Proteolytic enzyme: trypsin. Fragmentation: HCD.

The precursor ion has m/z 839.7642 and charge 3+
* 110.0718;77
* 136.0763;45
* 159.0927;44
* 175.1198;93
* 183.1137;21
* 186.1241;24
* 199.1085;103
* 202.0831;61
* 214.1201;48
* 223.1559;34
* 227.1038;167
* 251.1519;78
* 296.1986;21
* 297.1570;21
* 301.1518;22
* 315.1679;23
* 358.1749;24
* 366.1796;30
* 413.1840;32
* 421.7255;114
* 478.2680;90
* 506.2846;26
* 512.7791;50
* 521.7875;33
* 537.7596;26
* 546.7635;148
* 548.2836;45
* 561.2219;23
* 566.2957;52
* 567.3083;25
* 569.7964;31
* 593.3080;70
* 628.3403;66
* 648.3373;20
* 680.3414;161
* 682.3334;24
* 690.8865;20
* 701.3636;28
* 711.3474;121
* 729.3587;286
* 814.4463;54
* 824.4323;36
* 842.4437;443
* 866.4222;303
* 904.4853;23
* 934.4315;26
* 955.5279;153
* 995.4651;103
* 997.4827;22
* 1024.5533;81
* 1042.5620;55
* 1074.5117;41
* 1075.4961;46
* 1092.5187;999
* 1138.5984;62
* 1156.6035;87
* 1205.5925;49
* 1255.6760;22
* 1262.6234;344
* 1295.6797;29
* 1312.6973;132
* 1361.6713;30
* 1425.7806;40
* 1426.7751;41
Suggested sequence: HLDLSYLLSNVGLPEWSSSMIR - 0.50; HLDLSYILSNVGLPEWSSSMIR - 0.50
These differ only by I and L, which have the same mass.
Observed mass: 2516.271 Da
Annotated peaks, taking the likeliest candidate: immonium H (110.0718), immonium Y (136.0763), immonium W (159.0927), y1 (175.1198), internal NV-CO (186.1241), internal PE-CO (199.1085), internal SN (202.0831), internal NV (214.1201), a2 (223.1559), internal PE (227.1038), b2 (251.1519), y5^2 (297.1570), internal SNV (301.1518), internal LSN (315.1679), internal SNVG (358.1749), b3 (366.1796), internal PEW (413.1840), b7^2 (421.7255), b8^2 (478.2680), b9-H2O^2 (512.7791), b9^2 (521.7875), y9-H2O^2 (537.7596), y9^2 (546.7635), b5-H2O (548.2836), b5 (566.2957), b10-H2O^2 (569.7964), y5 (593.3080), b11^2 (628.3403), b12-NH3^2 (648.3373), y6 (680.3414), a6 (701.3636), b6-H2O (711.3474), b6 (729.3587), a7 (814.4463), b7-H2O (824.4323), b7 (842.4437), y7 (866.4222), b8 (955.5279), y8 (995.4651), b9-H2O (1024.5533), b9 (1042.5620), y9-H2O (1074.5117), y9-NH3 (1075.4961), y9 (1092.5187), b10-H2O (1138.5984), b10 (1156.6035), y10 (1205.5925), b11 (1255.6760), y11 (1262.6234), b12-NH3 (1295.6797), b12 (1312.6973), b13 (1425.7806), b13 M+1 (1426.7751)